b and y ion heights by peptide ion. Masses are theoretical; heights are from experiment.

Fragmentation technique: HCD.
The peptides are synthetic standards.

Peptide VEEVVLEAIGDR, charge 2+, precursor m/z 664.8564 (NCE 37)
175.119 63 y1
229.118 100 b2
290.146 3 y2
347.167 13 y3
358.161 64 b3
457.229 21 b4
460.251 13 y4
531.289 38 y5
615.322 3 y11^2
660.331 43 y6
773.415 71 y7
872.484 61 y8
971.552 25 y9
1100.595 28 y10
1229.637 4 y11

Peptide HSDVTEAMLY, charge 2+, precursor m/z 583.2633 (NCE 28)
182.081 46 y1
225.098 2 b2
295.165 27 y2
335.146 2 b6^2
370.664 20 b7^2
436.184 3 b8^2
439.194 3 b4
669.284 16 b6
740.321 72 b7
871.361 100 b8
984.445 19 b9

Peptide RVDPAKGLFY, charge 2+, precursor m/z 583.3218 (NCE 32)
182.081 19 y1
256.177 3 b2
329.150 51 y2
334.198 3 b6^2
362.709 18 b7^2
371.204 100 b3
419.251 22 b8^2
468.257 3 b4
492.785 18 b9^2
539.294 38 b5
627.350 6 y5
667.389 34 b6
724.410 20 b7
795.440 19 y7
837.494 38 b8
984.562 4 b9

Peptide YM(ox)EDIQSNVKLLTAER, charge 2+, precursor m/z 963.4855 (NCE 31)
175.119 27 y1
304.162 6 y2
311.106 47 b2
375.199 9 y3
440.149 10 b3
476.246 58 y4
555.176 66 b4
589.330 52 y5
629.859 10 y11^2
668.260 17 b5
686.401 34 y12^2
702.414 59 y6
743.915 17 y13^2
796.318 6 b6
808.436 32 y14^2
830.509 56 y7
881.954 18 y15^2
883.350 6 b7
929.578 21 y8
1043.621 44 y9
1130.653 100 y10
1258.711 92 y11
1371.795 31 y12
1486.822 17 y13
1615.865 20 y14

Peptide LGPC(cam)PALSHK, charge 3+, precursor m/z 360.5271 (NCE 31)
147.113 34 y1
171.113 22 b2
242.648 6 y4^2
284.172 29 y2
326.692 5 y6^2
371.204 46 y3
428.196 31 b4
455.234 11 y8^2
483.745 6 y9^2
484.288 34 y4
525.249 7 b5
555.325 17 y5
596.286 10 b6
652.378 100 y6
812.408 18 y7

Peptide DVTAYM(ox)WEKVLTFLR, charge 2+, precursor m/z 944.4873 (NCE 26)
175.119 20 y1
316.150 16 b3
387.187 12 b4
435.271 11 y3
536.319 20 y4
649.403 50 y5
669.866 37 y10^2
751.397 51 y11^2
786.916 75 y12^2
837.440 100 y13^2
876.567 35 y7
886.974 48 y14^2
1005.609 18 y8
1191.688 34 y9
1338.724 19 y10

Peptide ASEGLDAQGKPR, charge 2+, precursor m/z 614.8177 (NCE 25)
159.076 16 b2
175.119 5 y1
272.172 91 y2
288.119 6 b3
328.696 3 y6^2
345.140 19 b4
386.209 5 y7^2
400.267 9 y3
442.751 9 y8^2
457.288 45 y4
458.225 18 b5
471.262 76 y9^2
535.783 98 y10^2
573.251 27 b6
579.299 71 y11^2
585.347 34 y5
644.289 11 b7
656.384 68 y6
771.411 100 y7
829.369 6 b9
884.495 18 y8
941.516 45 y9
957.464 22 b10
1054.516 3 b11
1070.559 14 y10

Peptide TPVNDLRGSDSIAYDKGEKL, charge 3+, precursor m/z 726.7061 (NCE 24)
132.102 14 y1
199.108 40 b2
260.197 20 y2
287.682 7 y5^2
298.176 24 b3
412.219 10 b4
426.727 8 y7^2
446.261 13 y4
462.245 26 y8^2
527.246 16 b5
528.259 32 b10^2
562.303 14 y10^2
571.775 33 b11^2
574.356 28 y5
619.817 14 y11^2
628.318 31 b12^2
663.836 39 b13^2
802.881 24 b15^2
826.436 44 y15^2
852.446 47 y7
853.453 17 b8
866.929 8 b16^2
883.950 13 y16^2
923.483 68 y8
940.971 92 y17^2
959.961 29 b18^2
990.505 100 y18^2
1024.008 14 b19^2
1036.567 10 y9
1039.032 25 y19^2
1123.599 16 y10
1142.544 20 b11
1326.665 8 b13

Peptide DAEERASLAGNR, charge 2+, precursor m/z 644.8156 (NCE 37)
175.119 27 y1
187.071 21 b2
289.162 2 y2
316.114 11 b3
336.651 1 b6^2
346.183 10 y3
417.220 16 y4
422.741 25 y8^2
436.709 1 b8^2
445.157 3 b4
472.228 1 b9^2
487.262 65 y9^2
530.305 10 y5
551.784 4 y10^2
587.302 100 y11^2
601.258 8 b5
617.337 27 y6
672.295 2 b6
688.374 39 y7
759.327 6 b7
872.411 11 b8
943.448 10 b9
1000.469 11 b10
1114.512 10 b11

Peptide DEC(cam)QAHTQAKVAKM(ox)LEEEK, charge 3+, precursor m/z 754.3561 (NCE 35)
147.113 100 y1
245.077 90 b2
276.155 68 y2
405.107 52 b3
405.198 22 y3
461.731 6 y7^2
497.250 11 y8^2
533.166 14 b4
534.241 21 y4
585.254 7 b10^2
604.203 19 b5
634.788 16 b11^2
646.350 14 y11^2
647.325 45 y5
670.307 16 b12^2
734.354 13 b13^2
741.262 27 b6
760.903 27 y13^2
794.360 24 y6
829.433 35 y14^2
842.310 22 b7
864.951 22 y15^2
922.455 22 y7
928.980 11 y16^2
970.368 16 b8
993.492 35 y8
1041.405 28 b9
1092.561 19 y9

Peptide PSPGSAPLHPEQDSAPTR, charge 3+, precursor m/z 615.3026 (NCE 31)
175.119 7 y1
185.092 61 b2
339.166 1 b4
373.219 8 y3
422.719 2 b9^2
444.257 3 y4
497.235 4 b6
500.738 46 y9^2
531.289 29 y5
569.268 21 y10^2
625.810 1 y11^2
646.315 9 y6
674.336 52 y12^2
707.372 1 b8
709.855 15 y13^2
753.371 28 y14^2
774.374 17 y7
781.882 78 y15^2
830.408 100 y16^2
844.431 3 b9
873.924 20 y17^2
903.417 9 y8
1000.469 86 y9
1137.528 10 y10
1347.665 8 y12

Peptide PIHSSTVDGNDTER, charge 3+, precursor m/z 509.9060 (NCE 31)
175.119 21 y1
304.162 10 y2
312.161 15 b6^2
348.203 25 b3
361.695 6 b7^2
403.667 7 y7^2
405.209 36 y3
419.209 26 b8^2
435.235 8 b4
453.202 7 y8^2
520.236 47 y4
522.267 13 b5
562.254 5 b11^2
623.315 56 b6
634.279 25 y5
691.301 79 y6
722.383 7 b7
806.328 100 y7
837.410 7 b8
894.432 6 b9
905.396 7 y8

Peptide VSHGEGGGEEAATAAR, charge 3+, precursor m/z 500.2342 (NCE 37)
175.119 31 y1
187.108 1 b2
209.624 3 y4^2
245.143 1 y5^2
246.156 16 y2
317.193 38 y3
324.167 12 b3
341.151 1 b8^2
381.188 7 b4
405.672 8 b9^2
418.241 90 y4
470.194 7 b10^2
489.278 100 y5
505.712 1 b11^2
510.231 16 b5
560.315 69 y6
567.252 8 b6
624.274 16 b7
681.295 36 b8
689.358 22 y7
810.338 45 b9
939.380 22 b10
1010.417 4 b11
1081.454 1 b12

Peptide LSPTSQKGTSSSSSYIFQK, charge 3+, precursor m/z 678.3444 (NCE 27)
147.113 16 y1
201.123 26 b2
422.240 15 y3
535.324 5 y4
698.387 7 y5
785.419 13 y6
817.905 35 y15^2
868.429 38 y16^2
872.451 14 y7
916.955 100 y17^2
959.483 13 y8
960.471 21 y18^2
1291.616 11 y12